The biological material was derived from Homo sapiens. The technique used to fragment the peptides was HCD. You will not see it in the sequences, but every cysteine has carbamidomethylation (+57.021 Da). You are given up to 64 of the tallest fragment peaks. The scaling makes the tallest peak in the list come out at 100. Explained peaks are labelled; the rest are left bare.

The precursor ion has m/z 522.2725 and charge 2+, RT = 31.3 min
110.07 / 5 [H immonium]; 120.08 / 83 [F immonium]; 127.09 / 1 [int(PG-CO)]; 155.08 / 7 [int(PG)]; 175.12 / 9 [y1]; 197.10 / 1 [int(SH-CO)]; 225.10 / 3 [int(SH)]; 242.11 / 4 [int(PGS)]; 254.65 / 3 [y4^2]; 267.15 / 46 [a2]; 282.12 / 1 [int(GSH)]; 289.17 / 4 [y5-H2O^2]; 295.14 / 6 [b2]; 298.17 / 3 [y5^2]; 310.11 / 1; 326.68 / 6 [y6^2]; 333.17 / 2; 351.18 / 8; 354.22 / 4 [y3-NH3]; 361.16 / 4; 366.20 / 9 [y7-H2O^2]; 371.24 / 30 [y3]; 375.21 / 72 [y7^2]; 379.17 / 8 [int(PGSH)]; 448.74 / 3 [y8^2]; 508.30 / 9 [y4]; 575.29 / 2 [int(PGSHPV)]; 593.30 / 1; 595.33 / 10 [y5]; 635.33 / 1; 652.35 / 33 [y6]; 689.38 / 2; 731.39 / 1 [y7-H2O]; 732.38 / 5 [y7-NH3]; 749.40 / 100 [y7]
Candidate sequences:
1. FFPGSHPVR, probability 0.99
Mods: none | Chemical formula: C50H70N14O11 | Theoretical neutral mass: 1042.5348 Da | Share of listed intensity explained: 96% | Bond coverage: 7 of 8 | Protein match: Histone-lysine N-methyltransferase SMYD3 (SMYD3, Q9H7B4) | Precursor neutral mass: 1042.530 Da | Stretches of unproven order: P7-V8